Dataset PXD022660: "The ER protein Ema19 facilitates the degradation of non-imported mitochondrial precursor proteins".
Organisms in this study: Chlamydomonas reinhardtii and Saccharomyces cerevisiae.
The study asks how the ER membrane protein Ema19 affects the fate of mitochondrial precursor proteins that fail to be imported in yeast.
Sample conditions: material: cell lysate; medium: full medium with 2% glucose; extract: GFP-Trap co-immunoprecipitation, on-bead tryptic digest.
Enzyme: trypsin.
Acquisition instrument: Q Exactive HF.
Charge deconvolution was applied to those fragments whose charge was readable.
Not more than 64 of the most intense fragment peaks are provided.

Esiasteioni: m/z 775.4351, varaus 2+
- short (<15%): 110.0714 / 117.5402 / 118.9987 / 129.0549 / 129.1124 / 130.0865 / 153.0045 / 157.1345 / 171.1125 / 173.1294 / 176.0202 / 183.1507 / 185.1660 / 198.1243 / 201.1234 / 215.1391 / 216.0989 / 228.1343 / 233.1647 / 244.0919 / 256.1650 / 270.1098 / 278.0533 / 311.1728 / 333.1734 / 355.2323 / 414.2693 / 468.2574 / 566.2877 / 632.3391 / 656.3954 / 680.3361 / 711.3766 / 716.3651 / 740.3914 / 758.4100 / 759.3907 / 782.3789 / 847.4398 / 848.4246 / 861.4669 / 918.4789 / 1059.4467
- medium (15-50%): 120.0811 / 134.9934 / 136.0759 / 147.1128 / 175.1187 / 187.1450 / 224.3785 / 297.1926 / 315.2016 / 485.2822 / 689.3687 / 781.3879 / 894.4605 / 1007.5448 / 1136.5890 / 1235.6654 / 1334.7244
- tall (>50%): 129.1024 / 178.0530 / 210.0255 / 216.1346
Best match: SKVVELLTNGTNFK (almost certain, 99%)
Formula: C69H116N18O22 | Matched intensity: 46% | Cleavages seen: 9 of 13 | Precursor neutral mass: 1548.856 Da | Order not fixed by the main ion series: S1-K2, G10-F13
Explained peaks: 120.0811: immonium F, 129.1024: y1-H2O, 130.0865: y1-NH3, 147.1128: y1, 198.1243: b2-H2O, 216.1346: b2, 297.1926: b3-H2O, 315.2016: b3, 414.2693: b4, 566.2877: y5, 656.3954: b6, 680.3361: y6, 781.3879: y7, 894.4605: y8, 1007.5448: y9, 1136.5890: y10, 1235.6654: y11, 1334.7244: y12